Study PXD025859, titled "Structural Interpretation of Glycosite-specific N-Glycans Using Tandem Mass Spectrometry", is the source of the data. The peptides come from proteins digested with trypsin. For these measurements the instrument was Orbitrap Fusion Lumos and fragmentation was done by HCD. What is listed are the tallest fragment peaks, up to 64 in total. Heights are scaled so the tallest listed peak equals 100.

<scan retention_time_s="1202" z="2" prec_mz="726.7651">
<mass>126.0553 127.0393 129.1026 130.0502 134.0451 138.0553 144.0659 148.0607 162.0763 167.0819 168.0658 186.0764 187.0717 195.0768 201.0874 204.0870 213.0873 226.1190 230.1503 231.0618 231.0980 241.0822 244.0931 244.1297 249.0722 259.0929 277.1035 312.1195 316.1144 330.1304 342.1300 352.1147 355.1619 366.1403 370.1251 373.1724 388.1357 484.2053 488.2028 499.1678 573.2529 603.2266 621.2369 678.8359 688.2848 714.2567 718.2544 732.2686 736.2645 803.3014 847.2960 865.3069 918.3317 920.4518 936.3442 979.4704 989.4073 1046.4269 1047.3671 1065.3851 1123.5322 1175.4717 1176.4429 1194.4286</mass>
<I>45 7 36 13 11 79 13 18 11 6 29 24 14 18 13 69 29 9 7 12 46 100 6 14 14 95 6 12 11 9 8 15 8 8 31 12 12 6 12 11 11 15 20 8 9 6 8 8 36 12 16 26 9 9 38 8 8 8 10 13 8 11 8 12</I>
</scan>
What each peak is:
134.05 → y1
249.07 → y2
621.24 → y5
736.26 → y6
865.31 → y7
936.34 → y8
1065.39 → y9
1194.43 → y10
259.09 → b2
388.14 → b3
231.06 → y2-18
603.23 → y5-18
847.30 → y7-18
918.33 → y8-18
1047.37 → y9-18
241.08 → b2-18
370.13 → b3-18
499.17 → b4-18
231.10 → a2
718.25 → precursor-17^2+
201.09 → internal EA
244.13 → internal DK
312.12 → internal EEA-18
316.11 → internal AED
330.13 → internal EEA
355.16 → internal EDK-18
373.17 → internal EDK
488.20 → internal DKED
Peptide call: EEEEAEDKEDDD (prob. 0.99)
Modifications: none | Theoretical neutral mass: 1451.5060 Da | Mass error: +6.7 ppm | Share of listed intensity explained: 52% | Bond coverage: 8 of 11 | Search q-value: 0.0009 | Protein match: Calreticulin (Calr, P14211) | Position in protein: 378-389 | Organism: Mus musculus | Neutral mass: 1451.516 Da | Order not shown by the fragments: K8-D10